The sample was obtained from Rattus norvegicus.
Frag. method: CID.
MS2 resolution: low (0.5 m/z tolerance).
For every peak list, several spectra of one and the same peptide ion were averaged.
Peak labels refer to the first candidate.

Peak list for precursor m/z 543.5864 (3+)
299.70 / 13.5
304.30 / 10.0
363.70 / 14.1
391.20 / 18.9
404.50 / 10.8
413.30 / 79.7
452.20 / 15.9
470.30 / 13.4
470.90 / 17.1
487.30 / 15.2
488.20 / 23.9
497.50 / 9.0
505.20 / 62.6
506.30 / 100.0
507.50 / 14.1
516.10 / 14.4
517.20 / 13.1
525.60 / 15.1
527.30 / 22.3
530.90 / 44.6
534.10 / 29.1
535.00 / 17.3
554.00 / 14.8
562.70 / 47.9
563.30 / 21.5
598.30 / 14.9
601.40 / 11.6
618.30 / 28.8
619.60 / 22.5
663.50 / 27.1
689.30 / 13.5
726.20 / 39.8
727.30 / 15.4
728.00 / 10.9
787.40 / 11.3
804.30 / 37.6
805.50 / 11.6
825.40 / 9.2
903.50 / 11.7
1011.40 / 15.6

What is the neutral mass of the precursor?
1627.737 Da, found by subtracting 1.00728 from the m/z and multiplying the difference by 3.

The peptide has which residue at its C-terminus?
Arginine (R)

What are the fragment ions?
y3 +SER 391.20; y4 +N 505.20; y5 +L 618.30; y6 +A 689.30; y7 +D 804.30; y8 +V 903.50; y8^2 452.20; y9^2 +Q 516.10; b5 527.30; b6 +A 598.30; b6^2 299.70; b7 +Q 726.20; b7^2 363.70; b8 +V 825.40; b8^2 413.30; b9^2 +D 470.90; b10 +A 1011.40; b10^2 506.30; b11^2 +L 562.70; b13^2 +NS 663.50; b14^2 +E 728.00; y4-NH3 488.20; b7 iso1 727.30

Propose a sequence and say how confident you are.
HGTC[+57.0215]AAQVDALNSER
Reliability: very high, 99%

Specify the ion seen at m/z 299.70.
Peak m/z 299.70 -> b6^2: the first 6 residues (HGTCAA), charge 2+.